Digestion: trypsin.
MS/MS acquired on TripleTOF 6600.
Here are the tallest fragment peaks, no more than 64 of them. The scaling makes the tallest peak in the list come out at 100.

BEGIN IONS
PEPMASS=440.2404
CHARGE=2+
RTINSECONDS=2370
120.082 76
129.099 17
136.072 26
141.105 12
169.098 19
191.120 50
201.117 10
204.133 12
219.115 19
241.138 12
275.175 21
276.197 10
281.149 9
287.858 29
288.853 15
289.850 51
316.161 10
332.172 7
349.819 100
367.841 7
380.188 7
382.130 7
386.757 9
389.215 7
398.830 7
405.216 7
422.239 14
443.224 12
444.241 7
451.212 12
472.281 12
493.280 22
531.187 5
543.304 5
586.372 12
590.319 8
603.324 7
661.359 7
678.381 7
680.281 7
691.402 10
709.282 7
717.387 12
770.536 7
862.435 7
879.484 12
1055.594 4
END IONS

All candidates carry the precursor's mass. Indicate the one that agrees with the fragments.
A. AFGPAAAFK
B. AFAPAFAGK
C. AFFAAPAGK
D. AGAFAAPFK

Select B (AFAPAFAGK). Matched b and y ions by option: 2 for A, 7 for B, 4 for C and 0 for D.

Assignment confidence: 99%
Matched peaks: Imm-F = 120.08 | a2 = 191.12 | y5 = 493.28 | y3 = 275.18 | b2 = 219.12 | y4 = 422.24 | y2 = 204.13 | y6 = 590.32 | y4-NH3 = 405.22 | y7 = 661.36